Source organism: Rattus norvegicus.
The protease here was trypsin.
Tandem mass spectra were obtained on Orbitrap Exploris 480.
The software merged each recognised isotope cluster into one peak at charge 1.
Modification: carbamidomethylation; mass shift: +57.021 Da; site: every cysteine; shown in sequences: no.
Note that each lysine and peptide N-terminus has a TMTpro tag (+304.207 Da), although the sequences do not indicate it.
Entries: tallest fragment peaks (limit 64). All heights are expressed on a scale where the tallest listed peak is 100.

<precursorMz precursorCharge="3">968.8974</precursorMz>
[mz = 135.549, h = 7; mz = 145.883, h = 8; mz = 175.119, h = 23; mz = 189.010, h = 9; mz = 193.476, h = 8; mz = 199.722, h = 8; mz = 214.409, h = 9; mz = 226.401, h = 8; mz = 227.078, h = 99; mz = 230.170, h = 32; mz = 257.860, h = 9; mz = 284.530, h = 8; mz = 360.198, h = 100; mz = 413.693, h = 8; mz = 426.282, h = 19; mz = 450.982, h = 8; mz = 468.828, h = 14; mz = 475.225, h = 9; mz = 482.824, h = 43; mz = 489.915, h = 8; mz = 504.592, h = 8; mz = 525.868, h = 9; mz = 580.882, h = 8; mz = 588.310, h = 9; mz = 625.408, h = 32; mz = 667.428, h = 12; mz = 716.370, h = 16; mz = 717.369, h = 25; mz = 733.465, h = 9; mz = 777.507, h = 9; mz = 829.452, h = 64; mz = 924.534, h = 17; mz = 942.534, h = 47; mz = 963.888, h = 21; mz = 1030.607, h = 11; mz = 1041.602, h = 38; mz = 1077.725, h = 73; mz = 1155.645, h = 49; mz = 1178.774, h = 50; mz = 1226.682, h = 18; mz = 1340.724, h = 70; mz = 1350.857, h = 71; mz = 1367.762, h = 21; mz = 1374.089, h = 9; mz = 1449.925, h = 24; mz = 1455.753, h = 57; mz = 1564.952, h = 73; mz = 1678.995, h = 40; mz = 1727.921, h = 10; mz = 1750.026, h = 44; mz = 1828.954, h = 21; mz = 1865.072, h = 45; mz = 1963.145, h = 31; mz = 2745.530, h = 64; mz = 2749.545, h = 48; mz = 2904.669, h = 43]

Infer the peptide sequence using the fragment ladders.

The 3+ precursor ion, m/z 968.8974, has neutral mass 2903.670 Da.

y ladder, starting at 19.018 for water plus a proton, read from the C-terminus:
y1 175.119: +156.101 = R
y3 360.198: +185.079 = a gap consistent with A + N, or G + Q
y4 475.225: +115.027 = D
y5 588.310: +113.085 = L/I
y6 716.370: +128.060 = Q
y7 829.452: +113.082 = L/I
y8 942.534: +113.082 = L/I
y9 1041.602: +99.068 = V
y10 1155.645: +114.043 = N
y11 1226.682: +71.037 = A
y12 1340.724: +114.042 = N
y13 1455.753: +115.029 = D
End of the y ladder to MH+: 1448.92 = unidentified residues

The b ions, taken from the N-terminus, build up from a proton (1.007):
b(n) 1077.725: +1076.718 = unidentified residues
b(n) 1178.774: +101.049 = T
b(n) 1350.857: +172.083 = a gap consistent with A + T
b(n) 1449.925: +99.068 = V
b(n) 1564.952: +115.027 = D
b(n) 1678.995: +114.043 = N
b(n) 1750.026: +71.031 = A
b(n) 1963.145: +213.119 = a gap consistent with G + R, or N + V

Result: <1076.718>T<172.083>VDNANVLLQLD<185.079>R, incomplete where a mass is shown. Each L may be isoleucine.

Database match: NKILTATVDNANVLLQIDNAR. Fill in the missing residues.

- [+304.2071]-NK[+304.2071]IL: calculated 1076.720, observed 1076.718
- AT: calculated 172.085, observed 172.083
- NA: calculated 185.080, observed 185.079
Whole peptide: calculated 2903.669 Da, measured 2903.670.

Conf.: confident, 99%
Peak identities: 175.119 -> y1, 360.198 -> y3, 426.282 -> b2++, 475.225 -> y4, 482.824 -> b3++, 580.882 -> b5-H2O++, 588.310 -> y5, 625.408 -> b6++, 716.370 -> y6, 829.452 -> y7, 942.534 -> y8, 1041.602 -> y9, 1077.725 -> b4, 1155.645 -> y10, 1178.774 -> b5, 1226.682 -> y11, 1340.724 -> y12, 1350.857 -> b7, 1449.925 -> b8, 1455.753 -> y13, 1564.952 -> b9, 1678.995 -> b10, 1750.026 -> b11, 1963.145 -> b13, 2904.669 -> prec